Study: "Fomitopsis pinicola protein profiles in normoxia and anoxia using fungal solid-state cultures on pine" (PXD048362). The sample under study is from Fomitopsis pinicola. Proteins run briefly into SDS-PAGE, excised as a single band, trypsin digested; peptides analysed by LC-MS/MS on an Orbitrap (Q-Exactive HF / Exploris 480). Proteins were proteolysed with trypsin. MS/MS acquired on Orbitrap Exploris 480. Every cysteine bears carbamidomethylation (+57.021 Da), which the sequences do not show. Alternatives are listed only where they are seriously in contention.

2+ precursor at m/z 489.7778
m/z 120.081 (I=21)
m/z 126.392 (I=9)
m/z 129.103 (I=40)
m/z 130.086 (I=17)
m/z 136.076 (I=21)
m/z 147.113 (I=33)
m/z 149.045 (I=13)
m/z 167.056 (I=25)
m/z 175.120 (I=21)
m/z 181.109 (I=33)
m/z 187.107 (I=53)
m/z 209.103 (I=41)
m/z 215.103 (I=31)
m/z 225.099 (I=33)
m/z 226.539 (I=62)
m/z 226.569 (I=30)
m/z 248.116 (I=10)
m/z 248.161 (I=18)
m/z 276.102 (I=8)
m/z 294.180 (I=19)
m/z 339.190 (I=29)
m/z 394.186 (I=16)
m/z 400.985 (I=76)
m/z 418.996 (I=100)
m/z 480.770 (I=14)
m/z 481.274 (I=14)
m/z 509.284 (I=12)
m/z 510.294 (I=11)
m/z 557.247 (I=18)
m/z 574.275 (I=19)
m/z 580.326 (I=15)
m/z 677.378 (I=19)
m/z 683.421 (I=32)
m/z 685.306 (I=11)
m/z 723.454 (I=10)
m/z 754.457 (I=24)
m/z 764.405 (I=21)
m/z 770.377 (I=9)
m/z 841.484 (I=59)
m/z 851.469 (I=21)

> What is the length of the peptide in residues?
9 amino acid residues.

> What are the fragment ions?
175.120: y1, 225.099: b2, 480.770: prec-H2O++, 481.274: prec-H2O++ iso1, 683.421: y6, 754.457: y7, 841.484: y8

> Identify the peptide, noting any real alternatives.
* HSAPVNVVR: 0.98

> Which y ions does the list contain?
y1, y6, y7 and y8.

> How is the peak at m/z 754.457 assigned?
Peak at m/z 754.457, assigned y7: the last 7 residues (APVNVVR), charge 1+.

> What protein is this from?
CAF1B/HIR1 beta-propeller domain-containing protein (FOMPIDRAFT_1159385, S8EE47, Fomitopsis schrenkii), residues 92 to 100.